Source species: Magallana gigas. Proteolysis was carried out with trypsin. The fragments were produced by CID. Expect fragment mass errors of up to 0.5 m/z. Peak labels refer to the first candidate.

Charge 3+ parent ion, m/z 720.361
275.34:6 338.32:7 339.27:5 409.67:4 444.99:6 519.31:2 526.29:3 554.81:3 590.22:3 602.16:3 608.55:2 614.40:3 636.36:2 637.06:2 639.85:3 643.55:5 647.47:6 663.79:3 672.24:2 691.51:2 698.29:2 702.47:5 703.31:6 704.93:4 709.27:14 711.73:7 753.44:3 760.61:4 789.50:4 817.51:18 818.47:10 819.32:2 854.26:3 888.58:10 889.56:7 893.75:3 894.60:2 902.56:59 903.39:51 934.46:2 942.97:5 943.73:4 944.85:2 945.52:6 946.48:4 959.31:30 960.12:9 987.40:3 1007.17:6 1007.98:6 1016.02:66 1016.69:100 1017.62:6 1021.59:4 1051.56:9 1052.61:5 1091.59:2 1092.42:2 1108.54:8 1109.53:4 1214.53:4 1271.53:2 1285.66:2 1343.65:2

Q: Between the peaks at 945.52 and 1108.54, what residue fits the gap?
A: The gap is 163.02, which matches tyrosine (Y), residue mass 163.06.

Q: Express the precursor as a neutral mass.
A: Applying (m/z − 1.00728) × 3 yields 2158.061 Da.

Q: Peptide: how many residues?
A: Peptide length = 18 residues.

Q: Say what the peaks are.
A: 275.34 (y2 +KK) | 647.47 (y5 +NEE) | 760.61 (y6 +L) | 817.51 (y7 +G) | 888.58 (y8 +A) | 1051.56 (y9 +Y) | 526.29 (y9 2+) | 1285.66 (y11 +AY) | 643.55 (y11 2+) | 789.50 (y13 2+ +YE) | 902.56 (y15 2+ +PE) | 959.31 (y16 2+ +L) | 1016.02 (y17 2+ +N) | 945.52 (b8) | 1108.54 (b9 +Y) | 554.81 (b9 2+) | 636.36 (b10 2+ +Y) | 942.97 (b16 2+) | 338.32 (b3-H2O) | 1091.59 (b9-NH3) | 818.47 (y7 isotope) | 889.56 (y8 isotope) | 946.48 (b8 isotope) | 1052.61 (y9 isotope) | 1109.53 (b9 isotope)

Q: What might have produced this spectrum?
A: KNLPEYEAYYAGLNEEKK
Confidence: 0.99